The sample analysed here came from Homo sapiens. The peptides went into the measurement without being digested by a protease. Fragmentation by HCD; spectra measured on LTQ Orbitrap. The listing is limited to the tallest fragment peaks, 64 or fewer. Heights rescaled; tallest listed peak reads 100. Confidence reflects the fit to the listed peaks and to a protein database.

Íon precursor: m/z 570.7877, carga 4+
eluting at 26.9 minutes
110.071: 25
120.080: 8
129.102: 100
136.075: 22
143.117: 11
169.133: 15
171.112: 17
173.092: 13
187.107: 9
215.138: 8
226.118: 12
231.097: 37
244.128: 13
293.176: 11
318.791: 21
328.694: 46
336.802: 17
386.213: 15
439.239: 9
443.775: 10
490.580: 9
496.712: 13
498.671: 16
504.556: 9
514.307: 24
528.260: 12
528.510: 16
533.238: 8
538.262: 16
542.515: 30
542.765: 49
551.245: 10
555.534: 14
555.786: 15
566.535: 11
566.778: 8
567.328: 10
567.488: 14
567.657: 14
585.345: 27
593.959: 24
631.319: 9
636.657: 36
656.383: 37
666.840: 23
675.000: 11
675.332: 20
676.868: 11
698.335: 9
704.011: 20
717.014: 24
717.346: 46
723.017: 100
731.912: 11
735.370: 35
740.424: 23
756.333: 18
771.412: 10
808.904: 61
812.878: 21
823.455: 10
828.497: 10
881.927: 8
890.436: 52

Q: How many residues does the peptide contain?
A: Number of residues: 21.

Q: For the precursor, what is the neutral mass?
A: Taking the proton mass 1.00728 off the m/z and then multiplying by 4 gives 2279.122 Da.

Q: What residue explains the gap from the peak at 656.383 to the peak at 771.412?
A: They sit 115.029 apart, and that matches aspartate (D) (residue mass 115.027).

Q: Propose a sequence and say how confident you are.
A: IGSDKYFHARGNYDAAKRGPG
Probability: 0.99

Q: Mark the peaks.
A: 110.071 imm(H), 120.080 imm(F), 136.075 imm(Y), 143.117 a2, 171.112 b2, 173.092 y2, 244.128 internal DK, 293.176 y6++, 328.694 y7++, 386.213 y4, 490.580 y14+++, 514.307 y5, 528.260 y19++++, 528.510 y19++++ iso1, 542.515 y20++++, 542.765 y20++++ iso1, 585.345 y6, 593.959 y16+++, 631.319 y12++, 636.657 y17+++, 656.383 y7, 666.840 y13++, 675.000 y18+++, 675.332 y18+++ iso1, 704.011 y19+++, 723.017 y20+++, 735.370 y14++, 771.412 y8, 808.904 y15++, 812.878 b14++, 881.927 y16-NH3++, 890.436 y16++